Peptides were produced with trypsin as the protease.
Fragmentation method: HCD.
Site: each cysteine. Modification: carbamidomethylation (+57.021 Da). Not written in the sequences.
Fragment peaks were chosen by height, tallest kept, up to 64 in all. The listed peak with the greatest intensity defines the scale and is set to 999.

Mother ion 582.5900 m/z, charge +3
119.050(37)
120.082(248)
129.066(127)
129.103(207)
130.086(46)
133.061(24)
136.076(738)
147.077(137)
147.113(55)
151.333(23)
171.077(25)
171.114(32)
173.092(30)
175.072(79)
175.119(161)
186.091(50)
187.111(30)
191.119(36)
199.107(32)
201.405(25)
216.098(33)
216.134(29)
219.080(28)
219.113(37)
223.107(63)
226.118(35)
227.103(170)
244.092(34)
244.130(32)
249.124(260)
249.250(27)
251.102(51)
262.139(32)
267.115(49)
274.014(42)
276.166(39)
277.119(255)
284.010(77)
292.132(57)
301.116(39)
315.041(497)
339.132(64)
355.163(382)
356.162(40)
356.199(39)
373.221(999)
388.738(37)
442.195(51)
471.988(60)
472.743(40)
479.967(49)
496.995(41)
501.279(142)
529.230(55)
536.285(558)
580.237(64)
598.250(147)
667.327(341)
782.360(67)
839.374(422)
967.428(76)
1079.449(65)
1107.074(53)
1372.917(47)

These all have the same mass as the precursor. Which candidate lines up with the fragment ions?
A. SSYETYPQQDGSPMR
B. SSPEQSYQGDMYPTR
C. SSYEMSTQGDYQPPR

B, which is SSPEQSYQGDMYPTR. Matched b and y ions by option: 2 for A, 12 for B and 2 for C.

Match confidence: 0.99
Annotated peaks:
ion	m/z
immonium Y	136.076
a2+	147.077
int. PT-CO	171.114
b2+	175.072
y1+	175.119
y3++	187.111
int. PT	199.107
int. QS	216.098
int. SY-CO	223.107
int. PE	227.103
a3+	244.130
int. SY	251.102
y2+	276.166
int. YQ	292.132
int. QGD	301.116
int. PEQ	355.163
y3-NH3+	356.199
y3+	373.221
int. SPEQ	442.195
b5+	529.230
y4+	536.285
b6-H2O+	598.250
y5+	667.327
y6+	782.360
y7+	839.374
y8+	967.428
b10+	1079.449